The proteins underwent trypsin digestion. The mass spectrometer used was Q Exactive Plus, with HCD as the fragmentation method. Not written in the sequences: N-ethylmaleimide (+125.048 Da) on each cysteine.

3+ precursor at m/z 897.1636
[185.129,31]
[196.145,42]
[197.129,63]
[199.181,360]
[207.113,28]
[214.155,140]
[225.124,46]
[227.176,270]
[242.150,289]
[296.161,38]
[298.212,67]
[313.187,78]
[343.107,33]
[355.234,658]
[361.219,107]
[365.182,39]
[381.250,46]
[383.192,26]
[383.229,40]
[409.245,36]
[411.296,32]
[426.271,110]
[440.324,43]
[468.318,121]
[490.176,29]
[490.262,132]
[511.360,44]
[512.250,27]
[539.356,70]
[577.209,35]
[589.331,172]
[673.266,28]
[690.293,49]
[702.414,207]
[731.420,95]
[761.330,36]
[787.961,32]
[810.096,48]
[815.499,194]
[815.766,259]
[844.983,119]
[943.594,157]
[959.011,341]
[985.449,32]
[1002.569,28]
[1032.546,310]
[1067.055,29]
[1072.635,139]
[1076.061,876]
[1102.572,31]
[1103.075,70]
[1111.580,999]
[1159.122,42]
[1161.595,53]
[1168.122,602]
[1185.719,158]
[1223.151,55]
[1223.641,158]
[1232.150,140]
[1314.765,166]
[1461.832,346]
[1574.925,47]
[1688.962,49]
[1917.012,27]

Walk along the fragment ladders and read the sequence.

For precursor m/z 897.1636 and charge 3+: neutral mass 2688.469 Da.

From a start of water plus a proton (19.018), the y ions read from the C-terminal end:
y 361.219: +342.201 = a gap, not read here
y 490.262: +129.043 = E
y 589.331: +99.069 = V
y 702.414: +113.083 = L/I
y 815.499: +113.085 = L/I
y 943.594: +128.095 = K
y 1072.635: +129.041 = E
y 1185.719: +113.084 = L/I
y 1314.765: +129.046 = E
y 1461.832: +147.067 = F
y 1574.925: +113.093 = L/I
y 1688.962: +114.037 = N
y 1917.012: +228.050 = C(+125.05)
What remains between the final y ion and the whole peptide (MH+)? 772.46 = a gap, not read here

b series, N-terminal end first, starting from the mass of a proton (1.007):
b2 227.176: +226.169 = perhaps L/I + L/I
b3 355.234: +128.058 = Q
b4 468.318: +113.084 = L/I
b5 539.356: +71.038 = A

Given the precursor mass, the b ion at 539.356 and the y ion at 1917.012 break bonds that are 234.12 apart: possibly A + Y, or F + S, or H + P (order not shown)

That gives <226.169>QLA<234.12>CNLFELEKLLVE<342.201>; these steps do not settle the rest. L = Leu or Ile.

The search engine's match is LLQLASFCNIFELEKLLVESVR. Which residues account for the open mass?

226.169: LL, 226.168 by calculation
234.12: SF, 234.100 by calculation
342.201: SVR, 342.202 by calculation
Calculated mass 2688.456 Da; observed 2688.469 Da.

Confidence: 0.99
Labelled peaks:
- y3, 361.219
- y4, 490.262
- y5, 589.331
- y6, 702.414
- y7, 815.499
- y8, 943.594
- y9, 1072.635
- y10, 1185.719
- y11, 1314.765
- y12, 1461.832
- y12^2, 731.420
- y13, 1574.925
- y13^2, 787.961
- y14, 1688.962
- y14^2, 844.983
- y15, 1917.012
- y15^2, 959.011
- y16^2, 1032.546
- y17^2, 1076.061
- y18^2, 1111.580
- y19^2, 1168.122
- y20^2, 1232.150
- b2, 227.176
- b3, 355.234
- b4, 468.318
- b5, 539.356
- y17-H2O^2, 1067.055
- y18-H2O^2, 1102.572
- y18-NH3^2, 1103.075
- y19-H2O^2, 1159.122
- y20-H2O^2, 1223.151
- y20-NH3^2, 1223.641
- a2, 199.181
- a4, 440.324
- a5, 511.360
- internal-LA, 185.129
- internal-LQ-CO, 214.155
- internal-LQ, 242.150
- internal-QLA, 313.187
- internal-CN, 343.107
- internal-LQLA, 426.271
- internal-FCN, 490.176
- internal-SFCN, 577.209